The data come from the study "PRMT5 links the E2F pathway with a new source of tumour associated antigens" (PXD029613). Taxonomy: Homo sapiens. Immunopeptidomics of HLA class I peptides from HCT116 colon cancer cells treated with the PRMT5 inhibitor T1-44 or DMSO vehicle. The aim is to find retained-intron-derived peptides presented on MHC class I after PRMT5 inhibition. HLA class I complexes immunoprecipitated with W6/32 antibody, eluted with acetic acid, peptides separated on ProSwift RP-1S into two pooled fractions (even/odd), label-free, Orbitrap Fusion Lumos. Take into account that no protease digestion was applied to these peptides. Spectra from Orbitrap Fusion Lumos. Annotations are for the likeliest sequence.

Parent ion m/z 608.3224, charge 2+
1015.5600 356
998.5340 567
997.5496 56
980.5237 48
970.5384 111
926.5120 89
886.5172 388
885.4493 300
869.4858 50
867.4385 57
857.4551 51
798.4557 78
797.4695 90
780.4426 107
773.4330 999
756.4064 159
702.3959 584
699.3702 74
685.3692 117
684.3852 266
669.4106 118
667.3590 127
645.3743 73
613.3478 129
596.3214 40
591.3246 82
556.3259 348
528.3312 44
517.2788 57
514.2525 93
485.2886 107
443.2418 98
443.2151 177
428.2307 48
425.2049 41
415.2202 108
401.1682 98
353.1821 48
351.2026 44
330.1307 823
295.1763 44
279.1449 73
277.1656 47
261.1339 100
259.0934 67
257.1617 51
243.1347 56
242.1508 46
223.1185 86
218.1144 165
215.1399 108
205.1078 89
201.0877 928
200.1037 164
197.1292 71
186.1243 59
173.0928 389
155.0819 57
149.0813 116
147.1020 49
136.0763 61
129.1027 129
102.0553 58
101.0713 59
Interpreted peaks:
m/z 101.0713: Imm-Q
m/z 102.0553: Imm-E
m/z 173.0928: a2
m/z 186.1243: int. GK
m/z 200.1037: y2-H2O
m/z 201.0877: b2
m/z 215.1399: int. EI-CO
m/z 218.1144: y2
m/z 242.1508: int. LQ
m/z 243.1347: int. EI
m/z 257.1617: int. AGK
m/z 259.0934: int. EE
m/z 330.1307: b3
m/z 415.2202: a4
m/z 425.2049: b4-H2O
m/z 428.2307: int. WLQ
m/z 443.2151: b4
m/z 443.2418: int. AGKW
m/z 485.2886: int. GKWL
m/z 514.2525: b5
m/z 517.2788: y4
m/z 556.3259: int. KWLQ
m/z 645.3743: y5
m/z 685.3692: y6-NH3
m/z 699.3702: b7
m/z 702.3959: y6
m/z 756.4064: y7-NH3
m/z 773.4330: y7
m/z 857.4551: a8
m/z 867.4385: b8-H2O
m/z 869.4858: y8-NH3
m/z 885.4493: b8
m/z 886.5172: y8
m/z 970.5384: a9
m/z 980.5237: b9-H2O
m/z 997.5496: y9-H2O
m/z 998.5340: b9
m/z 1015.5600: y9
Call: AEEIAGKWLQA [very strong]
PTMs: none
Share of listed intensity explained: 78%
Cleavages seen: 8 of 10
Protein: E3 ubiquitin-protein ligase UBR2 (UBR2, Q8IWV8)
Protein positions: 21-31
Taxon: Homo sapiens
Measured neutral mass: 1214.630 Da
Residues the ladder does not order: A1-E2, Q10-A11